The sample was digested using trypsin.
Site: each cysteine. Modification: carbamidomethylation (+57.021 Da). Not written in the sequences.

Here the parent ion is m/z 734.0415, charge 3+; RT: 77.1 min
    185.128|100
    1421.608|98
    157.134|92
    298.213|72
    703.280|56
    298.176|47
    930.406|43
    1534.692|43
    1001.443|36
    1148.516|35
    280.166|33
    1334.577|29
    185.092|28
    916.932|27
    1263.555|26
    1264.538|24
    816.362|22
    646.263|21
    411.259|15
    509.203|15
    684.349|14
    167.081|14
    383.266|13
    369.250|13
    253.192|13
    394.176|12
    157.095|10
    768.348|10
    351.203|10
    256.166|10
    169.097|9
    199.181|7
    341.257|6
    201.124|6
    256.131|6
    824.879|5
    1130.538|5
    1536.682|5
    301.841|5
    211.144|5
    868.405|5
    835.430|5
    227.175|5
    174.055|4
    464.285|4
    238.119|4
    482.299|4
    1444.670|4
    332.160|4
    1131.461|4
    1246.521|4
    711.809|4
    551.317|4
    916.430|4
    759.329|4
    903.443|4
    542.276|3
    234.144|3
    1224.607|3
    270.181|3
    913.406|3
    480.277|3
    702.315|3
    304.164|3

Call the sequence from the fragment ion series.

Given a precursor m/z of 734.0415 and a charge of 3+, the neutral mass equals 2199.103 Da.

The y-ion series, read from the C-terminus, with a start of 19.018 (water plus a proton):
y2 234.144: +215.126 = a mass that would fit K + S
y3 394.176: +160.032 = C(+57.02)
y4 509.203: +115.027 = D
y5 646.263: +137.060 = H
y6 703.280: +57.017 = G
y7 816.362: +113.082 = L/I
y8 930.406: +114.044 = N
y9 1001.443: +71.037 = A
y10 1148.516: +147.073 = F
y11 1263.555: +115.039 = D
y12 1334.577: +71.022 = A
y13 1421.608: +87.031 = S
y14 1534.692: +113.084 = L/I
Remaining mass between the last y ion and MH+: 665.42 = a stretch that the mass alone does not identify

b series from the N-terminal end, starting value H+ (1.007):
b2 185.128: +184.121 = a mass that would fit A + L/I
b3 298.213: +113.085 = L/I
b4 369.250: +71.037 = A

Joining the ladders at b 369.250 and y 1534.692: 297.18 = a stretch that the mass alone does not identify

Together the steps give <184.121>LA<297.18>LSADFANLGHDC<215.126>, with each open stretch written as its mass. Leu and Ile weigh the same, so both are written L.

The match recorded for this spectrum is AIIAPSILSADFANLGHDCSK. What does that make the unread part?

AI accounts for the 184.121 gap (calc. 184.121).
PSI accounts for the 297.18 gap (calc. 297.169).
SK accounts for the 215.126 gap (calc. 215.127).
The whole peptide comes to 2199.099 Da, against 2199.103 measured.

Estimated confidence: 0.99
Fragment annotation: y2 234.144; y3 394.176; y4 509.203; y5 646.263; y6 703.280; y7 816.362; y8 930.406; y9 1001.443; y10 1148.516; y11 1263.555; y12 1334.577; y13 1421.608; y14 1534.692; y17^2+ 916.430; b2 185.128; b3 298.213; b4 369.250; y11-17 1246.521; y14-17^2+ 759.329; a2 157.134; a4 341.257; internal PS-18 167.081; internal AP 169.097; internal PS 185.092; internal II-28 199.181; internal SI 201.124; internal II 227.175; internal APS-18 238.119; internal APS 256.131; internal PSI-18 280.166; internal PSI 298.176; internal PSIL 411.259